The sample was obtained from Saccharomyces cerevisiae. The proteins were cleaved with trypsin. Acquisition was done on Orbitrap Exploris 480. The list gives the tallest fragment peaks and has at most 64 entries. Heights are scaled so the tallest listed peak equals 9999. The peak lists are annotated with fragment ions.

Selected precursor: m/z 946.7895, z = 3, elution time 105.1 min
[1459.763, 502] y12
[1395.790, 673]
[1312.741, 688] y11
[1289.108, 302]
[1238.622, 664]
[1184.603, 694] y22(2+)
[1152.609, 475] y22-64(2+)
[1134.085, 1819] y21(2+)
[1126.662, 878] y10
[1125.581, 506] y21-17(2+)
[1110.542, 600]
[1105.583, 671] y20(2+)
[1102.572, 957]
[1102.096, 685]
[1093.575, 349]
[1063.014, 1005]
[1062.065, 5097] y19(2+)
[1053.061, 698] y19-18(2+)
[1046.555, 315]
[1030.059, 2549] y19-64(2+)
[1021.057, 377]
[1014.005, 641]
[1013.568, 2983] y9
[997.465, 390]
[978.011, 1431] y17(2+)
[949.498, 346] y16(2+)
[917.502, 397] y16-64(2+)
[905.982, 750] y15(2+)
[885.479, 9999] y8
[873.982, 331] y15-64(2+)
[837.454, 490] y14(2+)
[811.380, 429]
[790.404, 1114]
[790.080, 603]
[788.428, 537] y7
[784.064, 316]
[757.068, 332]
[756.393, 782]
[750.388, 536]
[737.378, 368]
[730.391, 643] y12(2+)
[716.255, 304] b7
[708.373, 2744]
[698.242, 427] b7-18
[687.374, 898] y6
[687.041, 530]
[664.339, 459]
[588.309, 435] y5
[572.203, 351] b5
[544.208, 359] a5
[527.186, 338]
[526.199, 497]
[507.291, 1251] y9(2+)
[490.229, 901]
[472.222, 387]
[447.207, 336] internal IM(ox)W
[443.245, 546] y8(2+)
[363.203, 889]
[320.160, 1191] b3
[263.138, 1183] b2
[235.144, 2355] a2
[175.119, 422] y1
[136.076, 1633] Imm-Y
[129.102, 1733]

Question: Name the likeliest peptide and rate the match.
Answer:
* YVGC(triox)TGSPAGSHTIM(ox)WLKPTVNEVAR [very likely]

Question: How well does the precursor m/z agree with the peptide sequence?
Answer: The theoretical m/z is 946.7898, which gives an error of -0.3 ppm.

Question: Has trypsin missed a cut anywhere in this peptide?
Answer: No missed sites.